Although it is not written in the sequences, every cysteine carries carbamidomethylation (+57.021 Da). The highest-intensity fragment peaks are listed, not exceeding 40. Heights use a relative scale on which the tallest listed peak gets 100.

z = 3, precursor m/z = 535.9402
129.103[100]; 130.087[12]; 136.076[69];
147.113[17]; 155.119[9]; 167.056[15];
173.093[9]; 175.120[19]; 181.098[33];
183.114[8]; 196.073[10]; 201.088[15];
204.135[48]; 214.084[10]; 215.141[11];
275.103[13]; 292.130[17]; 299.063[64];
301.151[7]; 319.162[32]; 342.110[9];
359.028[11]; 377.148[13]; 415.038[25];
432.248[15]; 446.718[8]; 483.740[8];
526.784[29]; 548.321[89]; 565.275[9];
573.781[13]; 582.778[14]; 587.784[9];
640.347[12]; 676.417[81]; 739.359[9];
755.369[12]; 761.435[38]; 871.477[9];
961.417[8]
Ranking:
- KAEITGNHDAHLN[Deamidated]GK [99%]
Modified residues: deamidation on N13 | Elemental formula: C67H108N22O24 | Calculated monoisotopic mass: 1604.7907 Da | Precursor error: +5.0 ppm | Intensity explained: 33% | Cleavages seen: 9 of 14 | Neutral mass: 1604.799 Da | Residues the ladder does not order: A2-I4, T5-N7, A10-H11
Matched peaks:
129.103[100] <y1-H2O>; 130.087[12] <y1-NH3>; 136.076[69] <unassigned>;
147.113[17] <y1>; 155.119[9] <unassigned>; 167.056[15] <unassigned>;
173.093[9] <unassigned>; 175.120[19] <unassigned>; 181.098[33] <unassigned>;
183.114[8] <b2-NH3>; 196.073[10] <unassigned>; 201.088[15] <unassigned>;
204.135[48] <y2>; 214.084[10] <unassigned>; 215.141[11] <unassigned>;
275.103[13] <unassigned>; 292.130[17] <unassigned>; 299.063[64] <unassigned>;
301.151[7] <y3-H2O>; 319.162[32] <y3>; 342.110[9] <unassigned>;
359.028[11] <unassigned>; 377.148[13] <unassigned>; 415.038[25] <unassigned>;
432.248[15] <y4>; 446.718[8] <y8++>; 483.740[8] <b9++>;
526.784[29] <unassigned>; 548.321[89] <unassigned>; 565.275[9] <unassigned>;
573.781[13] <unassigned>; 582.778[14] <y11++>; 587.784[9] <b11++>;
640.347[12] <y6>; 676.417[81] <unassigned>; 739.359[9] <y14++>;
755.369[12] <y7>; 761.435[38] <unassigned>; 871.477[9] <unassigned>;
961.417[8] <unassigned>

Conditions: The sample was prepared from Ursus arctos arctos. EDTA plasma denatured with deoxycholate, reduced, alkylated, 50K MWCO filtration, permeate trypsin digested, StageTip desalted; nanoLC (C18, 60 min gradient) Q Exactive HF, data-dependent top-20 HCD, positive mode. The sample: material: blood plasma (EDTA); extract: 50K MWCO filter permeate. Digested with trypsin. Measured on Q Exactive HF (HCD).